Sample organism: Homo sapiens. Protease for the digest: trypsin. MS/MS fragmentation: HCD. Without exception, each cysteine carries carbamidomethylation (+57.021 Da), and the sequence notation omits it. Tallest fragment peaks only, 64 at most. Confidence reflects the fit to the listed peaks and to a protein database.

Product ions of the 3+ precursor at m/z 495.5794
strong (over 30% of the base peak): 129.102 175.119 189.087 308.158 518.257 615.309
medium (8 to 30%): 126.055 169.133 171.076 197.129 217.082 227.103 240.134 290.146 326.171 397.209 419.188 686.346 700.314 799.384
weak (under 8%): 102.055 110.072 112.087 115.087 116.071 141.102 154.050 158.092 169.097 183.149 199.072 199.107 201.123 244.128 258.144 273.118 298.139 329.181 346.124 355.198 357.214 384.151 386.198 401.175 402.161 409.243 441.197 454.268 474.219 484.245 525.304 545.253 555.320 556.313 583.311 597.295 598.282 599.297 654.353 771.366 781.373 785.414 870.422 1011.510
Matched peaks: 102.055: E immonium, 112.087: R-17 immonium, 141.102: internal AP-28, 158.092: y1-17, 169.097: internal AP, 169.133: internal PV-28, 175.119: y1, 189.087: a2, 197.129: internal PV, 199.072: b2-18, 199.107: internal PE-28, 217.082: b2, 227.103: internal PE, 240.134: internal EK-18, 258.144: internal EK, 273.118: y2-17, 290.146: y2, 308.158: y5^2+, 326.171: internal PEV, 346.124: b3, 355.198: internal EKP, 397.209: internal PEVA, 401.175: y3-18, 402.161: y3-17, 419.188: y3, 441.197: internal PVEN[Deamidated], 454.268: internal KPEV, 474.219: b4, 484.245: b9^2+, 518.257: y4, 597.295: y5-18, 598.282: y5-17, 615.309: y5, 686.346: y6, 700.314: b6, 781.373: b7-18, 785.414: y7, 799.384: b7, 870.422: b8, 1011.510: y9
Sequences that fit:
1. SEEKPEVAPVEN[Deamidated]R | almost certain, 99%
Elemental formula: C62H101N17O25
Mass error: +0.6 ppm
Cleavages seen: 10 of 12
From protein: Caytaxin (ATCAY, Q86WG3)
Residues: 346-358
Residues whose order the peaks leave open: S1-E2, P5-E6